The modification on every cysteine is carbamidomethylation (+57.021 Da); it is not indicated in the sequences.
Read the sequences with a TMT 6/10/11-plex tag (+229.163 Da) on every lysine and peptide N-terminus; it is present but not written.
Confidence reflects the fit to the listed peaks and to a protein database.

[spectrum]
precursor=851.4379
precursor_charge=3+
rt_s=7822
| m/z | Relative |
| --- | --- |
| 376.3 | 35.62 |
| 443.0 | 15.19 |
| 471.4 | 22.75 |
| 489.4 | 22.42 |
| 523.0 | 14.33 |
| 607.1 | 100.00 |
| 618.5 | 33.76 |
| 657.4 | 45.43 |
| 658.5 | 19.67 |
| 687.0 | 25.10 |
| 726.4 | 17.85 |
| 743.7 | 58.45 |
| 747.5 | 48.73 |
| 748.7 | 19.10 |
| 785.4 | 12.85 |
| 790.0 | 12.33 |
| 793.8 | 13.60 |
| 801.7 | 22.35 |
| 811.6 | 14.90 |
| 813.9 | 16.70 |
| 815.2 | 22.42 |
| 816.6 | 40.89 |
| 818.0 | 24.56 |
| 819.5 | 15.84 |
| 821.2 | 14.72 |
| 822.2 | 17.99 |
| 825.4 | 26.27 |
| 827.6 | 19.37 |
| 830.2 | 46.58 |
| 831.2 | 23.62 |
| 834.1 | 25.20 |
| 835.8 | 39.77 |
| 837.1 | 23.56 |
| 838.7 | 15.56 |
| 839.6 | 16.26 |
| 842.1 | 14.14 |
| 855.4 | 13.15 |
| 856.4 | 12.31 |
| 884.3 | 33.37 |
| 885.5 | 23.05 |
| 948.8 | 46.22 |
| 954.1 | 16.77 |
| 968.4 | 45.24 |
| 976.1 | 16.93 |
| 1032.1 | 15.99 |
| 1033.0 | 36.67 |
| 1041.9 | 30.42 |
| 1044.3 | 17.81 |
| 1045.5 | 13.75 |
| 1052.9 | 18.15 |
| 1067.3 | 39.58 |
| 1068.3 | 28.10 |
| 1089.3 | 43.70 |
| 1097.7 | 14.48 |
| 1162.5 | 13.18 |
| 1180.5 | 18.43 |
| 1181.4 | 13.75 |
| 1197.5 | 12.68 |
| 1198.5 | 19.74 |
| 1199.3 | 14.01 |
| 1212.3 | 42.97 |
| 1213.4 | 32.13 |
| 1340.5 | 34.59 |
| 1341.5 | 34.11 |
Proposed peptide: LQWPTPDLCPACHEEIK (confident)
Mods: only the fixed ones; Molecular formula: C108[13C]8H180N26[15N]2O32S2; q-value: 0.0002; Source protein: Sulfhydryl oxidase 2 (QSOX2, Q6ZRP7); Residues: 528-544; Organism: Homo sapiens; Precursor neutral mass: 2551.292 Da
Annotated peaks: 376.3 y1; 471.4 b2 or y2-H2O; 489.4 y2; 607.1 y8²⁺; 618.5 y3; 657.4 b3; 658.5 b3 M+1; 687.0 y9²⁺; 743.7 y10²⁺; 747.5 y4; 855.4 b5; 884.3 y5; 885.5 y5 M+1; 948.8 y14²⁺; 968.4 b14²⁺; 1041.9 y15²⁺; 1044.3 y6; 1045.5 y6 M+1; 1067.3 b7; 1068.3 b7 M+1; 1089.3 b16²⁺; 1180.5 b8; 1181.4 b8 M+1; 1212.3 y8; 1213.4 y8 M+1; 1340.5 b9; 1341.5 b9 M+1

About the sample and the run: The origin of the sample is Homo sapiens. The sample: run type: fraction series; material: hiPSC-derived pancreatic endocrine cells and adult pancreatic islets (mixed in TMT pool); extract: basic pH reversed-phase peptide fraction. Protease: trypsin. Instrument: Orbitrap Fusion; fragmentation: CID. Fragments were measured at unit resolution, so match them within 0.5 m/z.